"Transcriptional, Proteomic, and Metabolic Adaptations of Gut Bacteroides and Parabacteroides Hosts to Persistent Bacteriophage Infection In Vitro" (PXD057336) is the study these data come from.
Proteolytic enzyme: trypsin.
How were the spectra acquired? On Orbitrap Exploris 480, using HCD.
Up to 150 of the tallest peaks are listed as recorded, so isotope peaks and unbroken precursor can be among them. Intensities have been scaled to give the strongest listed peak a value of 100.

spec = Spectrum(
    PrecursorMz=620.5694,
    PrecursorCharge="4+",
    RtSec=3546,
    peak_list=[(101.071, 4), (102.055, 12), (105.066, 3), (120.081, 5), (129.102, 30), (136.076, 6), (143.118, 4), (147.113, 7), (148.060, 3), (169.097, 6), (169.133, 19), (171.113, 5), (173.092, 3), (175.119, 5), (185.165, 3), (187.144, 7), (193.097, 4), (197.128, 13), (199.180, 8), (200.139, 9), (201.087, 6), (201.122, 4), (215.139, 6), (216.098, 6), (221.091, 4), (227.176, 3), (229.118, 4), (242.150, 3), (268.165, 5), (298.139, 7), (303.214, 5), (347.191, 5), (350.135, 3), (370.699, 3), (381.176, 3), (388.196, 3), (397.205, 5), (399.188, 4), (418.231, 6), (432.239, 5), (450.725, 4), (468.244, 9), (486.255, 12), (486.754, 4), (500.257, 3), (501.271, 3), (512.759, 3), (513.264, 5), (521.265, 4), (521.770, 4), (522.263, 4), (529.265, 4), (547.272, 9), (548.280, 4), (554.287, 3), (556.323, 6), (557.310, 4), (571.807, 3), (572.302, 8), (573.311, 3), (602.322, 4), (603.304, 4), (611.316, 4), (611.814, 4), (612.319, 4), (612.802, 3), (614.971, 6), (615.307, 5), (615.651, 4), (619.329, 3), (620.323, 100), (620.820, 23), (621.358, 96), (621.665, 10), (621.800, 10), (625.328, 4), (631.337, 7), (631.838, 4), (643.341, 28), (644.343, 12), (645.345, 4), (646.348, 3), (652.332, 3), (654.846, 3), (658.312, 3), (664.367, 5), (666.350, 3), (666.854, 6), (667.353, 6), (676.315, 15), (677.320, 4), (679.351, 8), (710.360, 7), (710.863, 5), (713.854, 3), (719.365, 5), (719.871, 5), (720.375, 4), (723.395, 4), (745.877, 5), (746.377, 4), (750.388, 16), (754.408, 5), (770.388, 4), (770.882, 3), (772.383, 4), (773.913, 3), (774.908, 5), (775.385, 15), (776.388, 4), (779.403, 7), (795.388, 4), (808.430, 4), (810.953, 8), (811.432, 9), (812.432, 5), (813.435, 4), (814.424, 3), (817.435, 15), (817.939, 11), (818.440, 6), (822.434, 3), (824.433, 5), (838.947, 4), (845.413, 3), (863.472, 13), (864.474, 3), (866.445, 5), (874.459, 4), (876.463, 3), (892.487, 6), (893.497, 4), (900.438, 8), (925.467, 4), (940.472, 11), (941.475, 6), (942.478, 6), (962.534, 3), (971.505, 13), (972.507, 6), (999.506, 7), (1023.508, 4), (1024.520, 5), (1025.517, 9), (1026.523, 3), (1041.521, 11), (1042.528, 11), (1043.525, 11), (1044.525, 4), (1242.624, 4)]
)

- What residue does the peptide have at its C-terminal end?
  E (glutamate).

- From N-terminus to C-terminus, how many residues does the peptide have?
  Length: 25 residues.

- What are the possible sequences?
    KATEAAAPAETPVAEAPVVEEAKAE: very high

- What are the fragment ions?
  - 102.055: immonium E
- 148.060: y1
- 200.139: b2
- 201.087: y2-H2O
- 268.165: internal-PVA
- 298.139: internal-PAE
- 347.191: y3
- 370.699: b8²⁺
- 388.196: y7²⁺
- 399.188: internal-PAET
- 418.231: y4
- 468.244: internal-PVAEA
- 486.255: y9²⁺
- 486.754: y9²⁺ isotope
- 501.271: b5
- 513.264: y10-NH3²⁺
- 521.265: b11²⁺
- 521.770: b11²⁺ isotope
- 529.265: y5-H2O
- 547.272: y5
- 548.280: y5 isotope
- 554.287: b6-H2O
- 572.302: b6
- 573.311: b6 isotope
- 612.802: y12-H2O²⁺
- 625.328: b7-H2O
- 643.341: b7
- 644.343: b7 isotope
- 645.345: b7 2nd isotope
- 646.348: b7 3rd isotope
- 654.846: b14²⁺
- 658.312: y6-H2O
- 676.315: y6
- 677.320: y6 isotope
- 710.360: b15-H2O²⁺
- 710.863: b15-H2O²⁺ isotope
- 719.365: b15²⁺
- 719.871: y14²⁺
- 720.375: y14²⁺ isotope
- 745.877: b16-H2O²⁺
- 746.377: b16-H2O²⁺ isotope
- 775.385: y7
- 776.388: y7 isotope
- 811.432: b9
- 812.432: b9 isotope
- 813.435: b9 2nd isotope
- 874.459: y8
- 940.472: b10
- 941.475: b10 isotope
- 942.478: b10 2nd isotope
- 971.505: y9
- 972.507: y9 isotope
- 1023.508: b11-H2O
- 1024.520: y10-H2O
- 1025.517: y21²⁺
- 1041.521: b11
- 1042.528: b11 isotope
- 1043.525: b11 2nd isotope
- 1044.525: b11 3rd isotope
- 1242.624: y12
Another precursor seems to contribute: NAKETIDQVIAFNDKR, 3+, precursor 621.33. Ions: y1 175.119, y2 303.214, y5 679.351, y6 750.388, b7 772.383, y7 863.472, b8 900.438, b9 999.506